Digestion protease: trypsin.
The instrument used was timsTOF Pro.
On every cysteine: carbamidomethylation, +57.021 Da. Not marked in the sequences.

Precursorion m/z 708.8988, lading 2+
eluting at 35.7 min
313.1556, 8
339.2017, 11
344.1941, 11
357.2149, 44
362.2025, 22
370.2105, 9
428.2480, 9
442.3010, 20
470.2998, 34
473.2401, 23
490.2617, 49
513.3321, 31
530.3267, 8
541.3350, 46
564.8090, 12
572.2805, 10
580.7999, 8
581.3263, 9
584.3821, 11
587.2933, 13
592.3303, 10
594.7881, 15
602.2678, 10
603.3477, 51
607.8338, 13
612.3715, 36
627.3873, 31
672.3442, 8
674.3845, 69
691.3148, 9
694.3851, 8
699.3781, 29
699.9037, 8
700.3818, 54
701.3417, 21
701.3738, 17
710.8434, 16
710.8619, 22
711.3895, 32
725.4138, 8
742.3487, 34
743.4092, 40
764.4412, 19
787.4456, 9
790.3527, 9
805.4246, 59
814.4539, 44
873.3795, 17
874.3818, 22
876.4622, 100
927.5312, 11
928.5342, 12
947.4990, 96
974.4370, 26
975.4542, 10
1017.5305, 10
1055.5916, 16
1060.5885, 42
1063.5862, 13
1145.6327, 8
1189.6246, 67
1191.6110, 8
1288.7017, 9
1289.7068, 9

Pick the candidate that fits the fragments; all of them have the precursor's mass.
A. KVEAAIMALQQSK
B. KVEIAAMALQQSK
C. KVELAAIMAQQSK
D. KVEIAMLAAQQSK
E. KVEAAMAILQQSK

KVEIAAMALQQSK, option B.

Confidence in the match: 99%
Fragment ions:
b3-H2O	339.20
y3-H2O	344.19
b3	357.21
y3	362.20
int LQQ	370.21
a4	442.30
b4	470.30
y4-NH3	473.24
y4	490.26
b5	541.34
b11++	592.33
y5	603.35
b6	612.37
y6	674.38
precursor-NH3++	700.38
b7	743.41
y7	805.42
b8	814.45
y8	876.46
b9	927.53
b9 isotope	928.53
y9	947.50
b10	1055.59
y10	1060.59
y11	1189.62
y12	1288.70
y12 isotope	1289.71